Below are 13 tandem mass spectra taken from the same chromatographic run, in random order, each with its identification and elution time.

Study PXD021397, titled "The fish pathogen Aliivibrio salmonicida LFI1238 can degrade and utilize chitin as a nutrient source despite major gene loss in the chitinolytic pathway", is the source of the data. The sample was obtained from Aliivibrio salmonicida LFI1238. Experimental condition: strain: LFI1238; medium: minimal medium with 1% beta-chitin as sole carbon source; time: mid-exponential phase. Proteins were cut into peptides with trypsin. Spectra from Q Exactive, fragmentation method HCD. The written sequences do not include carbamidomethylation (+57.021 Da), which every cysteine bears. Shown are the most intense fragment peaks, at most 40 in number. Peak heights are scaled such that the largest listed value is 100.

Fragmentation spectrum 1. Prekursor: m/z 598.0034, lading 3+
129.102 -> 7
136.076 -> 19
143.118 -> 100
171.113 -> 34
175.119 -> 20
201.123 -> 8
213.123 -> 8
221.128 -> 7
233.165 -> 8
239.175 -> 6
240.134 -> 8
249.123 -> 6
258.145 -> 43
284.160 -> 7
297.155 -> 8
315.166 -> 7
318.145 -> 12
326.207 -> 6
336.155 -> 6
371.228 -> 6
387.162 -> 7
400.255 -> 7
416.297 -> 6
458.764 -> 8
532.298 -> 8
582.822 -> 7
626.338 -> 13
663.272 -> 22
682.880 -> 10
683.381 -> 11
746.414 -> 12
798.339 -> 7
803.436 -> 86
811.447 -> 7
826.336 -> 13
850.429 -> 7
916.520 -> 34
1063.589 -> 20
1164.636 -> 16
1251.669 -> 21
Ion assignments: y1 = 175.12, y3 = 416.30, y6 = 746.41, y7 = 803.44, y8 = 916.52, y8++ = 458.76, y9 = 1063.59, y9++ = 532.30, y10 = 1164.64, y10++ = 582.82, y11 = 1251.67, y11++ = 626.34, y12++ = 682.88, y15++ = 811.45, b2 = 171.11, b3 = 258.15, b4 = 315.17, b3-H2O = 240.13, b4-H2O = 297.16, a2 = 143.12, int(LS) = 201.12, int(TF-CO) = 221.13, int(TF) = 249.12, int(STF-H2O) = 318.15, int(STF) = 336.16, int(ELK) = 371.23, y12++ isotope = 683.38
First choice: GLSGLLSTFIGSNELKR, probability 99%
Probable co-eluting peptide: RDDFEYIDGVFDAVK, charge 3, m/z 596.95; its peaks: b3 = 387.16, b5 = 663.27, b6 = 826.34, y8 = 850.43
RT: 47.7 min

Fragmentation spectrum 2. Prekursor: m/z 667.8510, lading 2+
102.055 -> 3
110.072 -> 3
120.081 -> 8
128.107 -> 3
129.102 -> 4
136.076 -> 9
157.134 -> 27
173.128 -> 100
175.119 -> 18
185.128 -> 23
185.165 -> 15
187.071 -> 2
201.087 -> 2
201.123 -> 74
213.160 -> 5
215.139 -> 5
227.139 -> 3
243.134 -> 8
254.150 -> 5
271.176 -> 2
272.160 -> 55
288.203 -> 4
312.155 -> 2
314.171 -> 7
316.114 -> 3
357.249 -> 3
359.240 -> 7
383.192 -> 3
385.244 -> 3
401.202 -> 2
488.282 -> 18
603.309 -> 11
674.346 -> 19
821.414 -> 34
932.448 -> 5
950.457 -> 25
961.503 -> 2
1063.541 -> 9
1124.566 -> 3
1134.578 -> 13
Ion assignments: y1 = 175.12, y2 = 288.20, y3 = 359.24, y4 = 488.28, y5 = 603.31, y6 = 674.35, y7 = 821.41, y8 = 950.46, y9 = 1063.54, y10 = 1134.58, b2 = 201.12, b3 = 272.16, b4 = 385.24, y2-NH3 = 271.18, y8-H2O = 932.45, b3-H2O = 254.15, a2 = 173.13, a4 = 357.25, int(IA-CO) = 157.13, int(IA) = 185.13, int(AD) = 187.07, int(EA) = 201.09, int(LE-CO) = 215.14, int(LE) = 243.13, int(ALE) = 314.17, int(ADE) = 316.11, imm. E = 102.06, imm. F = 120.08
First choice: SIALEFADEAIR, probability 99%
RT: 42.0 min

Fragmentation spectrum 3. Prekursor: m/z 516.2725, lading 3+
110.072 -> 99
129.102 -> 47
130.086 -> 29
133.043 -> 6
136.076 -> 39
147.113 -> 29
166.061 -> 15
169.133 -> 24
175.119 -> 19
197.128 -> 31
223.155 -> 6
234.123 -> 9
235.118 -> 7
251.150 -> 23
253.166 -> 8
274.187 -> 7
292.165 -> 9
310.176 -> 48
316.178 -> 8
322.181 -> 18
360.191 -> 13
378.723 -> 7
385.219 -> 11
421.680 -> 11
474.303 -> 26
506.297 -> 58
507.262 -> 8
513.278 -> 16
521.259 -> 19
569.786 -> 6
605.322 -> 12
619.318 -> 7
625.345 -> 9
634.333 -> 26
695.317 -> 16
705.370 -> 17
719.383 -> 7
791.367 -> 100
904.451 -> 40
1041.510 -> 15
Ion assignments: y1 = 147.11, y2 = 310.18, y4 = 506.30, y5++ = 322.18, y6++ = 378.72, b3 = 385.22, b4 = 513.28, b6 = 791.37, b7 = 904.45, b8 = 1041.51, b8++ = 521.26, b9++ = 569.79, b10++ = 619.32, y1-H2O = 129.10, y1-NH3 = 130.09, y2-H2O = 292.17, b2-NH3 = 253.17, int(PV-CO) = 169.13, int(PV) = 197.13, int(IH-CO) = 223.16, int(HP) = 235.12, int(IH) = 251.15, int(PVY) = 360.19, imm. H = 110.07, imm. Y = 136.08
First choice: LRDQYDIHPVYK, probability 99%
Probable co-eluting peptide: KAM(+15.99)FSNM(+15.99)ACSLVR, charge 3, m/z 516.24; its peaks: y1 = 175.12, y2 = 274.19, y4 = 474.30, y5 = 634.33, b6 = 695.32, y6 = 705.37
RT: 17.8 min

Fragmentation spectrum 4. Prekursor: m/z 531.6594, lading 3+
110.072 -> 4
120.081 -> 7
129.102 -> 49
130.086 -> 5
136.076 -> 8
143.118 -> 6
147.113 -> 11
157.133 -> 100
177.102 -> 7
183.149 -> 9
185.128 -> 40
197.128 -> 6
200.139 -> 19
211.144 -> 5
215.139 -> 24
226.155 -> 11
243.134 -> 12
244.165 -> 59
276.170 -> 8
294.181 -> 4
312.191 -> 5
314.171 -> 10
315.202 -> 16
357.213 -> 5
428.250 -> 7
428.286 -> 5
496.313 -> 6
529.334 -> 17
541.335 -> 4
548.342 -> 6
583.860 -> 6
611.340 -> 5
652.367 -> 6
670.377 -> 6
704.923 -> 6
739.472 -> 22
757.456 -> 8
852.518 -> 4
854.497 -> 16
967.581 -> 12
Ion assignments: y1 = 147.11, y2 = 244.17, y3 = 315.20, y4 = 428.29, y5 = 529.33, y9 = 967.58, y10++ = 548.34, y11++ = 583.86, y13++ = 704.92, b2 = 185.13, b3 = 314.17, b7 = 739.47, b8 = 854.50, y1-H2O = 129.10, y1-NH3 = 130.09, y2-H2O = 226.16, a2 = 157.13, int(PI-CO) = 183.15, int(IT-H2O) = 197.13, int(AK) = 200.14, int(PI) = 211.14, int(IT) = 215.14, int(LE) = 243.13, int(PIT-H2O) = 294.18, int(PIT) = 312.19, int(KLD) = 357.21, int(AKLD) = 428.25, int(PITLA) = 496.31
First choice: ALEIAKLDPITLAPK, probability 99%
RT: 41.2 min

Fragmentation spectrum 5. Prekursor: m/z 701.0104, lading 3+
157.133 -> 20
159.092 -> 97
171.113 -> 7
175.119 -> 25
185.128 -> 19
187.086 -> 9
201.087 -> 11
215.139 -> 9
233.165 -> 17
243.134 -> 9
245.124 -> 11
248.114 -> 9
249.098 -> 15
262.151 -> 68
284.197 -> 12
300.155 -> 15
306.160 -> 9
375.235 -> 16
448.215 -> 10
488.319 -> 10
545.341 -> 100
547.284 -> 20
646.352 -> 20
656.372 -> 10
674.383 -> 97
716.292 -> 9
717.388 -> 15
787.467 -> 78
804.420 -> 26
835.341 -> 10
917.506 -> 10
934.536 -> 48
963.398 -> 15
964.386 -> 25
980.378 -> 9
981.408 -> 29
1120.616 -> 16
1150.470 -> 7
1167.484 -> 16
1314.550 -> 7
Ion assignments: y1 = 175.12, y2 = 262.15, y3 = 375.24, y4 = 488.32, y5 = 545.34, y6 = 674.38, y7 = 787.47, y8 = 934.54, y9 = 1120.62, b9 = 981.41, b10 = 1167.48, b11 = 1314.55, y2-NH3 = 245.12, y6-H2O = 656.37, y8-NH3 = 917.51, b2-H2O = 248.11, b2-NH3 = 249.10, b8-NH3 = 835.34, b9-H2O = 963.40, b9-NH3 = 964.39, b10-NH3 = 1150.47, int(GL) = 171.11, int(AE) = 201.09, int(IE-CO) = 215.14, int(IE) = 243.13, int(IEG) = 300.16, imm. W = 159.09
First choice: QHPGETMAEWFIEGLLSR, probability 99%
Probable co-eluting peptide: AIVAEVNEAASGALSAVVADSR, charge 3, m/z 700.70; its peaks: b2 = 185.13, b3 = 284.20, y4 = 448.22, y5 = 547.28, y6 = 646.35, y7 = 717.39, y8 = 804.42
RT: 64.2 min

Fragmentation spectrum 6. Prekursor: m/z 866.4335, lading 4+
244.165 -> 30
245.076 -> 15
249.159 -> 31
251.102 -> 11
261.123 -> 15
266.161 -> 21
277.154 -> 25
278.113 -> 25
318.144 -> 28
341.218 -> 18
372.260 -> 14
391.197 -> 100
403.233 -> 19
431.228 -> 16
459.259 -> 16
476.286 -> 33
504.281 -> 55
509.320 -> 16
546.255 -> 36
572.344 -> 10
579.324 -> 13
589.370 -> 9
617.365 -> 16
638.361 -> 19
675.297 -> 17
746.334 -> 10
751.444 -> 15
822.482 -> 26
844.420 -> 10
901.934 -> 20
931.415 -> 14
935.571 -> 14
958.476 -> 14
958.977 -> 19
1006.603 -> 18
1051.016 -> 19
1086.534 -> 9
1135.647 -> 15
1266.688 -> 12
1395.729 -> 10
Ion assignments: y2 = 244.17, y3 = 372.26, y4 = 509.32, y5 = 638.36, y6 = 751.44, y7 = 822.48, y8 = 935.57, y9 = 1006.60, y10 = 1135.65, y11 = 1266.69, y12 = 1395.73, y14++ = 844.42, y15++ = 901.93, y16++ = 958.48, y18++ = 1051.02, y19++ = 1086.53, b2 = 277.15, b3 = 391.20, b4 = 504.28, b5 = 617.37, y7-NH3++ = 403.23, a2 = 249.16, a4 = 476.29, a5 = 589.37, int(DE) = 245.08, int(PY) = 261.12, int(HK) = 266.16, int(YN) = 278.11, int(PYG) = 318.14, int(NII) = 341.22, int(IPYG) = 431.23, int(PYGID) = 546.26, int(PYGIDE) = 675.30, y16++ isotope = 958.98
First choice: LYNIIPYGIDEAGQIDYEEMEALAIEHKPK, probability 99%
RT: 53.9 min

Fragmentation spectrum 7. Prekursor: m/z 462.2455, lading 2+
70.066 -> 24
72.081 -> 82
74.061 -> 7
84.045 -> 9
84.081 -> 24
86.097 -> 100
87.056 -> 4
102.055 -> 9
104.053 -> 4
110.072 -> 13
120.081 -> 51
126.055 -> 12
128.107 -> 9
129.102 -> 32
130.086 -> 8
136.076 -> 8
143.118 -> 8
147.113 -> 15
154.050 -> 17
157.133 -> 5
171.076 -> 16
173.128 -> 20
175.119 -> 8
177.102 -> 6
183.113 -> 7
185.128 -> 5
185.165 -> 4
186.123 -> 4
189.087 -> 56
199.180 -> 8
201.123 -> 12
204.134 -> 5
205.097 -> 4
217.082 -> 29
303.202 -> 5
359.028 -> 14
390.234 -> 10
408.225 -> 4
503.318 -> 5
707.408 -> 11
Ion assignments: y1 = 147.11, y3 = 303.20, y4 = 390.23, y5 = 503.32, y7 = 707.41, b2 = 217.08, y1-H2O = 129.10, y1-NH3 = 130.09, a2 = 189.09, int(LS-CO) = 173.13, int(GF-CO) = 177.10, int(LS-H2O) = 183.11, int(LS) = 201.12, int(GF) = 205.10, imm. V = 72.08, imm. E-H2O = 84.05, imm. K-NH3 = 84.08, imm. L/I = 86.10, imm. E = 102.06, imm. F = 120.08
First choice: SEGFLSGVK, probability 98%
RT: 23.7 min

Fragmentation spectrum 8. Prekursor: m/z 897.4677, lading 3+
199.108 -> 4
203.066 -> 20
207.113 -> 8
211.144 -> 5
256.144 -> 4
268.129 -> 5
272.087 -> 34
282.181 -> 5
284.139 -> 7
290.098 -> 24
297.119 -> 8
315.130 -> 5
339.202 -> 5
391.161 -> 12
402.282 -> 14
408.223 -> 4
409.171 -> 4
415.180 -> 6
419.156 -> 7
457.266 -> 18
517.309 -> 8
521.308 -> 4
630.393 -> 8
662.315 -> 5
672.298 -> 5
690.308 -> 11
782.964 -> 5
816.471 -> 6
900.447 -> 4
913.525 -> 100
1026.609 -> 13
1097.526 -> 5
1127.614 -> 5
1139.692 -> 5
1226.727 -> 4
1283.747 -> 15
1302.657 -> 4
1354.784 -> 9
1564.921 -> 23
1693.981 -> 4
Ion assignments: y3 = 402.28, y4 = 517.31, y5 = 630.39, y6 = 816.47, y7 = 913.53, y7++ = 457.27, y8 = 1026.61, y9 = 1139.69, y10 = 1226.73, y11 = 1283.75, y12 = 1354.78, y14 = 1564.92, y14++ = 782.96, y21++ = 1127.61, b2 = 203.07, b3 = 290.10, b3-H2O = 272.09, b4-H2O = 419.16, int(PT) = 199.11, int(PL) = 211.14, int(PW-CO) = 256.14, int(APL) = 282.18, int(PW) = 284.14, int(GAPL) = 339.20, int(PTSE) = 415.18
First choice: SDSFPTSEFGAPLAGSLIPWIDVKR, probability 99%
RT: 61.4 min

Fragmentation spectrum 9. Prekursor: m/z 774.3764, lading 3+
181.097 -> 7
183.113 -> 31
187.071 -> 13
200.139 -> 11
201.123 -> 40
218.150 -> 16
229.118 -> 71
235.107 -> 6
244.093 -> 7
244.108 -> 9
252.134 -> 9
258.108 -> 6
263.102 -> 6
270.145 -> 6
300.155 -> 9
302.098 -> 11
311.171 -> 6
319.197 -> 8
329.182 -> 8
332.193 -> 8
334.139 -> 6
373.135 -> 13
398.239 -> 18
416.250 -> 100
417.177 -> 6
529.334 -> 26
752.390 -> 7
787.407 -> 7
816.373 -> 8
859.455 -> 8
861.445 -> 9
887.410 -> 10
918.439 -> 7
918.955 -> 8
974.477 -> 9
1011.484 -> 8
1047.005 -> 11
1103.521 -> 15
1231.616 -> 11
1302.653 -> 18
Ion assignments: y2 = 218.15, y3 = 319.20, y4 = 416.25, y5 = 529.33, y8 = 859.46, y9 = 974.48, y10 = 1103.52, y11 = 1231.62, y12 = 1302.65, y15++ = 787.41, y19++ = 1011.48, y20++ = 1047.01, b2 = 229.12, b3 = 300.16, y2-H2O = 200.14, y4-H2O = 398.24, a2 = 201.12, int(DA) = 187.07, int(DF-CO) = 235.11, int(QD) = 244.09, int(PTA-H2O) = 252.13, int(AGE) = 258.11, int(DF) = 263.10, int(PTA) = 270.15, int(GED) = 302.10, int(AKE-H2O) = 311.17, int(AKE) = 329.18, int(DFA) = 334.14, int(DAGE) = 373.14
First choice: LDAGEDFATVAKEDSQDIPTAK, probability 99%
RT: 34.7 min

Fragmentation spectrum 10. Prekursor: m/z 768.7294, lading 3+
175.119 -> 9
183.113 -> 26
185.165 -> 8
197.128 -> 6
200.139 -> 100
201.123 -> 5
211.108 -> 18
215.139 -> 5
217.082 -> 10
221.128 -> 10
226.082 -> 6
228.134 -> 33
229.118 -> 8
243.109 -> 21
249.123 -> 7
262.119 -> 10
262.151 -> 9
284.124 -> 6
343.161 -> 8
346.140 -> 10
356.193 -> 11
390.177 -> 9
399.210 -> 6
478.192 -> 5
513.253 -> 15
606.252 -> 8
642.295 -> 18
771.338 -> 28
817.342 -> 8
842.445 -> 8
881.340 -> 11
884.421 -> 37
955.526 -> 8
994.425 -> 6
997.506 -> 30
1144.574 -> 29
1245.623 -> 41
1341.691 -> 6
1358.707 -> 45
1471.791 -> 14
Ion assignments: y1 = 175.12, y2 = 262.15, y3 = 399.21, y4 = 513.25, y5 = 642.30, y6 = 771.34, y7 = 884.42, y8 = 997.51, y9 = 1144.57, y10 = 1245.62, y11 = 1358.71, y12 = 1471.79, b2 = 228.13, b3 = 343.16, y11-NH3 = 1341.69, b2-NH3 = 211.11, a2 = 200.14, int(LT-H2O) = 197.13, int(LD-CO) = 201.12, int(LT) = 215.14, int(DT) = 217.08, int(TF-CO) = 221.13, int(LD) = 229.12, int(NQ) = 243.11, int(TF) = 249.12, int(FN) = 262.12, int(NQI) = 356.19, int(FNQ) = 390.18, int(DTFN) = 478.19
First choice: NLDTFNQILTFLLEENHSR, probability 99%
RT: 66.6 min

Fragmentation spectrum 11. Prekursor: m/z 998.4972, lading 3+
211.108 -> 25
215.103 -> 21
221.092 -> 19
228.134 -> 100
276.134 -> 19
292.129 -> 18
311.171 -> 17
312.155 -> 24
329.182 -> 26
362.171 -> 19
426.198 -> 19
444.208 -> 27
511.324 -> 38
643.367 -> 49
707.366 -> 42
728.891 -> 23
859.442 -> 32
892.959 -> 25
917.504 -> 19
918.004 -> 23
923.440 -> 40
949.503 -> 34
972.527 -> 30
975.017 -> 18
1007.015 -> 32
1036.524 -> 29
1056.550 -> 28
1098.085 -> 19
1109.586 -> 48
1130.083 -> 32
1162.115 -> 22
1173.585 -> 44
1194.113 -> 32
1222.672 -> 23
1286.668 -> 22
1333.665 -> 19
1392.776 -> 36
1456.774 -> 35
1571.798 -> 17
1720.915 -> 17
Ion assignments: y5 = 707.37, y7 = 923.44, y8 = 1036.52, y9 = 1173.59, y10 = 1286.67, y12 = 1456.77, y12++ = 728.89, y13 = 1571.80, y16++ = 892.96, y17++ = 949.50, y18++ = 1007.02, y19++ = 1056.55, y20++ = 1130.08, y22++ = 1194.11, b2 = 228.13, b3 = 329.18, b4 = 444.21, y5-CH4SO = 643.37, y7-CH4SO = 859.44, y8-CH4SO = 972.53, y9-CH4SO = 1109.59, y10-CH4SO = 1222.67, y12-CH4SO = 1392.78, y16-CH4SO = 1720.92, y17-CH4SO++ = 917.50, y18-CH4SO++ = 975.02, y20-CH4SO++ = 1098.09, y22-CH4SO++ = 1162.12, b2-NH3 = 211.11, b3-H2O = 311.17, b3-NH3 = 312.16, b4-H2O = 426.20, int(VD) = 215.10, int(YG) = 221.09, int(GAF) = 276.13, int(YGA) = 292.13, int(FVD) = 362.17, y17-CH4SO++ isotope = 918.00
First choice: NLTDYGAFVDLGGVDGLLHITDM(+15.99)AWKR, probability 99%
RT: 60.4 min

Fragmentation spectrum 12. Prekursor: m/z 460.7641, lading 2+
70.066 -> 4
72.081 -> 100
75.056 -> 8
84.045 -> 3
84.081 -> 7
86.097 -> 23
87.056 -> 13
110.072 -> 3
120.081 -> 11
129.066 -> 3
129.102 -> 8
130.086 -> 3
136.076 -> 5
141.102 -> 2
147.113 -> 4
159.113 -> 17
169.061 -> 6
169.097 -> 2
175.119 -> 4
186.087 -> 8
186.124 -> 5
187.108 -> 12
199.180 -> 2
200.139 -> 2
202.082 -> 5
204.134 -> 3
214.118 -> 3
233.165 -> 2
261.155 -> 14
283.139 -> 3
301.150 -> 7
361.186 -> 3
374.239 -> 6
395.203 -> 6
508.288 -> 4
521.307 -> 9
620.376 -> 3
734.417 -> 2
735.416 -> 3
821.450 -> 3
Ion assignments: y1 = 147.11, y2 = 204.13, y3 = 261.16, y4 = 374.24, y5 = 521.31, y6 = 620.38, y7 = 734.42, y8 = 821.45, b2 = 187.11, b3 = 301.15, y1-H2O = 129.10, y1-NH3 = 130.09, y2-H2O = 186.12, b2-H2O = 169.10, b3-H2O = 283.14, a2 = 159.11, int(SN) = 202.08, int(NV) = 214.12, int(NVF) = 361.19, imm. V = 72.08, imm. K-NH3 = 84.08, imm. L/I = 86.10, imm. N = 87.06, imm. F = 120.08
First choice: VSNVFIGGK, probability 99%
RT: 21.4 min

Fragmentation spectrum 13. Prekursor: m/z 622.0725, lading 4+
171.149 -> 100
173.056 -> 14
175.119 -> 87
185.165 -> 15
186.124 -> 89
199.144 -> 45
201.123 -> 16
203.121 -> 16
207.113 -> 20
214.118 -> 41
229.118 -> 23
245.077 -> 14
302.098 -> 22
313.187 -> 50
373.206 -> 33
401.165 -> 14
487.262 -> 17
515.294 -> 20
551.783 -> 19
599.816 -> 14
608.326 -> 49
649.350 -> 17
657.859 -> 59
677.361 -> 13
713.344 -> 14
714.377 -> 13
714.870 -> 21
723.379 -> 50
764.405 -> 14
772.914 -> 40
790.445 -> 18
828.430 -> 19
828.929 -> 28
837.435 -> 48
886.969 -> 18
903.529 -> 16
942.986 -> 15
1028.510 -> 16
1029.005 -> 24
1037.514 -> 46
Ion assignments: y1 = 175.12, y5++ = 373.21, y7++ = 487.26, y8++ = 551.78, y9++ = 608.33, y10++ = 657.86, y11++ = 723.38, y12++ = 772.91, y13++ = 837.44, y14++ = 886.97, y17++ = 1037.51, b2 = 199.14, b3 = 313.19, b7 = 713.34, y9-NH3++ = 599.82, y10-NH3++ = 649.35, y11-H2O++ = 714.38, y11-NH3++ = 714.87, y12-NH3++ = 764.41, y13-H2O++ = 828.43, y13-NH3++ = 828.93, y15-NH3++ = 942.99, y17-H2O++ = 1028.51, y17-NH3++ = 1029.01, a2 = 171.15, int(GD) = 173.06, int(VN-CO) = 186.12, int(EV-CO) = 201.12, int(VN) = 214.12, int(EV) = 229.12, int(DE) = 245.08, int(GDE) = 302.10, int(VGDE) = 401.17
First choice: VVNVGDEVEVMVLEIDEERRR, probability 99%
RT: 48.1 min